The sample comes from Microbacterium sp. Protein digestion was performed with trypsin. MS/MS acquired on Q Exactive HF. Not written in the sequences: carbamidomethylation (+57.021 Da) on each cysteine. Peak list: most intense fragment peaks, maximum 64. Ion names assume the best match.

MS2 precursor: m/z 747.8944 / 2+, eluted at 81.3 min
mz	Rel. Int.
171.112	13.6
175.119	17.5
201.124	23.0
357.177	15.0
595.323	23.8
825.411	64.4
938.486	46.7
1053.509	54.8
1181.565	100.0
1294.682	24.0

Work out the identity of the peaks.
- y11, 1181.565
- y7, 825.411
- y9, 1053.509
- y8, 938.486
- y12, 1294.682
- y5, 595.323
- b2, 201.124
- y1, 175.119
- internal LGAD, 357.177
- internal LG, 171.112

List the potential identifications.
- VTLGADLTEGSLYR (prob. 0.99)

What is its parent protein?
GntR family transcriptional regulator (PWF71_15265, A0AAJ6AMJ2, Microbacterium maritypicum), residues 162 to 175 (not unique: other genes encoding it, 3).

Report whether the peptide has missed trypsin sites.
No site was missed.

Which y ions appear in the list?
y1, y5, y7, y8, y9, y11 and y12.

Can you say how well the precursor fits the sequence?
The calculated m/z is 747.8936, so the error is +1.1 ppm.